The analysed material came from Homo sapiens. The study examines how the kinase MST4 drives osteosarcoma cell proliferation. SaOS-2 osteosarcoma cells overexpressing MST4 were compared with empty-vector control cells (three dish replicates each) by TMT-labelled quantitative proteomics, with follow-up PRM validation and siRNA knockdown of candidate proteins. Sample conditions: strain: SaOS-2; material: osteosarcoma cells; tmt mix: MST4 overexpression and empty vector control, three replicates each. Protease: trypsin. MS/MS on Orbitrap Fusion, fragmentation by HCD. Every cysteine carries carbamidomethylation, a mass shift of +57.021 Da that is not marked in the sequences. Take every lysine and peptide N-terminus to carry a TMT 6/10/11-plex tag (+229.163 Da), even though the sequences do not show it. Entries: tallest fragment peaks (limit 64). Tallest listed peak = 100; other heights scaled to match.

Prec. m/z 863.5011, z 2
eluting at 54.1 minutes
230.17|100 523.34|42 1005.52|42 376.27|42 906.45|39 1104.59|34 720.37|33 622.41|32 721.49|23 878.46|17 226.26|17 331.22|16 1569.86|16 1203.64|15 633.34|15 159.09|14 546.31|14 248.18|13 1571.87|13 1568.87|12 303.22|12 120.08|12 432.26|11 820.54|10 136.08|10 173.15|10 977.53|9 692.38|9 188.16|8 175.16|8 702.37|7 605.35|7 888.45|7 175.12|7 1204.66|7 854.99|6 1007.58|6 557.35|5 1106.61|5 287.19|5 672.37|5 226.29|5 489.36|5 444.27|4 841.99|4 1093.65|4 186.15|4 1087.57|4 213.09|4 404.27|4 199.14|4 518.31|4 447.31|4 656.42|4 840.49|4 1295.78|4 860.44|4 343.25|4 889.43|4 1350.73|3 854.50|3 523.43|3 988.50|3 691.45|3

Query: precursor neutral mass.
Using (m/z − 1.00728) × 2, the mass is 1724.988 Da.

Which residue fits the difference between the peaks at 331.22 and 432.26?
The spacing of 101.04 matches threonine (T), whose residue mass is 101.05.

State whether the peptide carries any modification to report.
No.

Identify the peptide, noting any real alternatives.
{"TTNSSWVVVFK": "confident, 99%"}

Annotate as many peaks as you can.
y1+ 376.27
y2+ 523.34
y3+ 622.41
y5+ 820.54
y7+ 1093.65
b1+ 331.22
b2+ 432.26
b3+ 546.31
b4+ 633.34
b5+ 720.37
b6+ 906.45
b7+ 1005.52
b8+ 1104.59
b9+ 1203.64
b10+ 1350.73
b5-H2O+ 702.37
b6-H2O+ 888.45
b6-NH3+ 889.43
b7-NH3+ 988.50
b8-NH3+ 1087.57
a1+ 303.22
a2+ 404.27
a3+ 518.31
a4+ 605.35
a5+ 692.38
a6+ 878.46
a7+ 977.53
precursor-H2O++ 854.50
precursor-NH3++ 854.99
internal-VV 199.14
F immonium 120.08
W immonium 159.09
tag ion 230.17

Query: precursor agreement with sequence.
Theory gives m/z 863.5006; the error is then +0.5 ppm.

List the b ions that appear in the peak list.
b1, b2, b3, b4, b5, b6, b7, b8, b9 and b10.

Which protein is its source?
Phosphatidylinositol-binding clathrin assembly protein (PICALM, Q13492), residues 67 to 77.